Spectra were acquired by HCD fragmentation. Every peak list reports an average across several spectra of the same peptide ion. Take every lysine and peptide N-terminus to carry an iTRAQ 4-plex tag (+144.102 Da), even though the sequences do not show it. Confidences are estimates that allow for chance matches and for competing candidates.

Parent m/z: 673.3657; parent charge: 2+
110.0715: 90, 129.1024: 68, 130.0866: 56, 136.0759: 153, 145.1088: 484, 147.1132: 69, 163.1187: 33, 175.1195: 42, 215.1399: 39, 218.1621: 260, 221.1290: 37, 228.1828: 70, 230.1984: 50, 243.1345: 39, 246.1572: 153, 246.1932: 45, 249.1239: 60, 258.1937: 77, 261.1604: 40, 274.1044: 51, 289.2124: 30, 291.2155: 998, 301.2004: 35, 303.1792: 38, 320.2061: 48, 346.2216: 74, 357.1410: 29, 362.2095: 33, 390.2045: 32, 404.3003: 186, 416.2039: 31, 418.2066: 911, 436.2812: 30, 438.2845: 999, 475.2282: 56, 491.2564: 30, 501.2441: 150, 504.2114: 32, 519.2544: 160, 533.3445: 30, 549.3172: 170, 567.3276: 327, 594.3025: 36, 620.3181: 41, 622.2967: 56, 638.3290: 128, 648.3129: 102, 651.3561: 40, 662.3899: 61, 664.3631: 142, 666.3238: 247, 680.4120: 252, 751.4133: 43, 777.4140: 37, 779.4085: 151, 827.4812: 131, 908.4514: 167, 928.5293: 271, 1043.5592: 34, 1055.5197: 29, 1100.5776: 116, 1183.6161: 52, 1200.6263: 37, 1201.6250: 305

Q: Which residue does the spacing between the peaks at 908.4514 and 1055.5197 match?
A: Gap of 147.0683 observed, consistent with residue mass 147.0684 for phenylalanine (F).

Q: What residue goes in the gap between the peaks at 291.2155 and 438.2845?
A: With a residue mass of 147.0684, phenylalanine (F) matches the gap of 147.0690.

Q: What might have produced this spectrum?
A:
  TGDTFLEFK, probability 99%

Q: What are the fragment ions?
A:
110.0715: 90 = ?, 129.1024: 68 = ?, 130.0866: 56 = ?, 136.0759: 153 = ?, 145.1088: 484 = tag ion, 147.1132: 69 = ?, 163.1187: 33 = ?, 175.1195: 42 = ?, 215.1399: 39 = int. LE-CO, 218.1621: 260 = a1, 221.1290: 37 = int. TF-CO, 228.1828: 70 = ?, 230.1984: 50 = ?, 243.1345: 39 = int. LE, 246.1572: 153 = b1, 246.1932: 45 = ?, 249.1239: 60 = int. TF, 258.1937: 77 = ?, 261.1604: 40 = int. FL, 274.1044: 51 = int. GDT, 289.2124: 30 = ?, 291.2155: 998 = y1, 301.2004: 35 = ?, 303.1792: 38 = b2, 320.2061: 48 = ?, 346.2216: 74 = ?, 357.1410: 29 = ?, 362.2095: 33 = int. TFL, 390.2045: 32 = int. FLE, 404.3003: 186 = ?, 416.2039: 31 = ?, 418.2066: 911 = b3, 436.2812: 30 = ?, 438.2845: 999 = y2, 475.2282: 56 = ?, 491.2564: 30 = a4, 501.2441: 150 = b4-H2O, 504.2114: 32 = ?, 519.2544: 160 = b4, 533.3445: 30 = ?, 549.3172: 170 = y3-H2O, 567.3276: 327 = y3, 594.3025: 36 = ?, 620.3181: 41 = ?, 622.2967: 56 = ?, 638.3290: 128 = a5, 648.3129: 102 = b5-H2O, 651.3561: 40 = ?, 662.3899: 61 = ?, 664.3631: 142 = p-H2O^2+, 666.3238: 247 = b5, 680.4120: 252 = y4, 751.4133: 43 = a6, 777.4140: 37 = ?, 779.4085: 151 = b6, 827.4812: 131 = y5, 908.4514: 167 = b7, 928.5293: 271 = y6, 1043.5592: 34 = y7, 1055.5197: 29 = b8, 1100.5776: 116 = y8, 1183.6161: 52 = ?, 1200.6263: 37 = ?, 1201.6250: 305 = ?